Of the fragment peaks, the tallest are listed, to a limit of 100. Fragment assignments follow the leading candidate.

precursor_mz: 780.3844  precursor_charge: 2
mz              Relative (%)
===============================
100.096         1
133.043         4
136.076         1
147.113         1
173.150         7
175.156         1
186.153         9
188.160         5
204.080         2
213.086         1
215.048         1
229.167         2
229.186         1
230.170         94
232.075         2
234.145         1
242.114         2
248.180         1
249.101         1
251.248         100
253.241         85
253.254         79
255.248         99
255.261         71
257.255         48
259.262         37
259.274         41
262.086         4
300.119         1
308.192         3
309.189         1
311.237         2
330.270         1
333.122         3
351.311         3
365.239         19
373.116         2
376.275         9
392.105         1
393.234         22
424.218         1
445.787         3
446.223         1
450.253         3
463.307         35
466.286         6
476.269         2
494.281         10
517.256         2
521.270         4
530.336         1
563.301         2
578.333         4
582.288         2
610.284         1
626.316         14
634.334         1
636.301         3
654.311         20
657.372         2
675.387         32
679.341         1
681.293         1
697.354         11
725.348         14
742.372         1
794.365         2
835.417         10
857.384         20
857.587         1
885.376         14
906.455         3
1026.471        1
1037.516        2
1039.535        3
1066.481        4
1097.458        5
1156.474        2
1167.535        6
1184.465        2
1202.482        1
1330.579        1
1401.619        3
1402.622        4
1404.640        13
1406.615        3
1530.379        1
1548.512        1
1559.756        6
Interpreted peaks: imm(C(cam)) = 133.043, imm(Y) = 136.076, tag ion = 230.170, internal PDS = 300.119, internal TC[Carbamidomethyl]A = 333.122, a1+ = 365.239, internal C[Carbamidomethyl]PD = 373.116, y1+ = 376.275, internal C[Carbamidomethyl]AC[Carbamidomethyl] = 392.105, b1+ = 393.234, y2+ = 463.307, a2+ = 466.286, b2-H2O+ = 476.269, b2+ = 494.281, y3+ = 578.333, a3+ = 626.316, b3-H2O+ = 636.301, b3+ = 654.311, y4-H2O+ = 657.372, y4+ = 675.387, a4+ = 697.354, b4+ = 725.348, y5+ = 835.417, a5+ = 857.384, b5+ = 885.376, y6+ = 906.455, y7+ = 1066.481, b7+ = 1097.458, y8+ = 1167.535, parent+ = 1559.756
Proposed peptide: [TMT6plex]-YTC[Carbamidomethyl]AC[Carbamidomethyl]PDSK[TMT6plex]
Chance of being right: 99%
Modifications: a TMT 6/10/11-plex tag on the N-terminus, carbamidomethylation on C3, carbamidomethylation on C5 and a TMT 6/10/11-plex tag on K9; Chemical formula: C60[13C]8H108N14[15N]2O21S2; Precursor error: +1.1 ppm; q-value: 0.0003

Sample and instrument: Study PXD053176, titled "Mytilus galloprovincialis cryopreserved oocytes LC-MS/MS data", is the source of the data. The sample originates from Mytilus galloprovincialis. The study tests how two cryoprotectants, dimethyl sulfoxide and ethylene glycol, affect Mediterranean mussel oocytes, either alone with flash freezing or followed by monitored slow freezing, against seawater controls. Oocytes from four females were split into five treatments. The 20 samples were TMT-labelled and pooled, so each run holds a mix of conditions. The sample: material: oocytes; multiplexed conditions: seawater control, DMSO 1.5 M, ethylene glycol 1.5 M, each cryoprotectant with flash freezing or monitored slow freezing; fraction: 4. enzyme=trypsin. The instrument used was LTQ Orbitrap Elite.